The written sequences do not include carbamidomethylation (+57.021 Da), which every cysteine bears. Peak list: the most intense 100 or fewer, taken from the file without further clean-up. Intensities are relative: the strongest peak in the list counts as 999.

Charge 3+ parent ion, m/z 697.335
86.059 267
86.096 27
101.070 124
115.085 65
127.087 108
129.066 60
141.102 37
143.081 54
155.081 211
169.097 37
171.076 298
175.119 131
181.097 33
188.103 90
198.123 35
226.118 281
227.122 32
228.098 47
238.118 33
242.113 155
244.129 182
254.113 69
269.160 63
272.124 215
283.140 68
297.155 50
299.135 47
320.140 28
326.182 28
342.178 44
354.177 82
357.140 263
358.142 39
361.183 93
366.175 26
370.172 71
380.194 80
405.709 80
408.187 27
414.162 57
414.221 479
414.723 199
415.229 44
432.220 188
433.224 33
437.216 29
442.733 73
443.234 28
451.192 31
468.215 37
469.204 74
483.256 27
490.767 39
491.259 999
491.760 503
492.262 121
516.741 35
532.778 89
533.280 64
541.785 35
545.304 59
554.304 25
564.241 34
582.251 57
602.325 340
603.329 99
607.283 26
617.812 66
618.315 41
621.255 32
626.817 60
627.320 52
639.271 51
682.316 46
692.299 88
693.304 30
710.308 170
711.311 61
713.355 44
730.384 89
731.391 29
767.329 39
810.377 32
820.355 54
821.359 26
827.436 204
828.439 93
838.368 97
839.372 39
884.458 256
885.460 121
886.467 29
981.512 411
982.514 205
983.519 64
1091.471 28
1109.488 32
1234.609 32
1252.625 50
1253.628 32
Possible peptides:
1. GSPGSDGPAGAPGTPGPQGIAGQ(+0.98)R - 0.95
Modified residues: deamidation on Q23
Molecular formula: C86H136N28O33
Intensity explained: 69%
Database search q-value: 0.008
Source protein: Collagen alpha-1(I) chain (COL1A1, A0A250Y7T0)
Position in protein: 931-954
Assignments: Imm-L/I 86.096, Imm-Q 101.070, internal PG-28 127.087, internal AG 129.066, internal PA-28 141.102, internal PG 155.081, internal PA 169.097, y1 175.119, y3^2 181.097, internal PQ-28 198.123, internal PQ 226.118, internal PQ isotope 227.122, b3 242.113, internal GPQ 283.140, internal PAGA 297.155, b4 299.135, internal PGSD 357.140, internal PGSD isotope 358.142, y3 361.183, internal PGPQ 380.194, y8-17^2 405.709, internal PGSDG 414.162, y8^2 414.221, y8^2 isotope 414.723, y8^2 2nd isotope 415.229, y4 432.220, y4 isotope 433.224, internal PGPQG 437.216, y9^2 442.733, y9^2 isotope 443.234, y10^2 491.259, y10^2 isotope 491.760, y10^2 2nd isotope 492.262, y11-18^2 532.778, y11-18^2 isotope 533.280, y11^2 541.785, y5 545.304, y6 602.325, y6 isotope 603.329, y7-17 713.355, y7 730.384, y7 isotope 731.391, y8 827.436, y8 isotope 828.439, y9 884.458, y9 isotope 885.460, y9 2nd isotope 886.467, y10 981.512, y10 isotope 982.514, y10 2nd isotope 983.519, b14-18 1091.471, b14 1109.488

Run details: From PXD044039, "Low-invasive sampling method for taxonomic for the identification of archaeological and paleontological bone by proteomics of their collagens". Experimental condition: material: bone. The proteins had been digested by trypsin. MS used: Q Exactive Plus.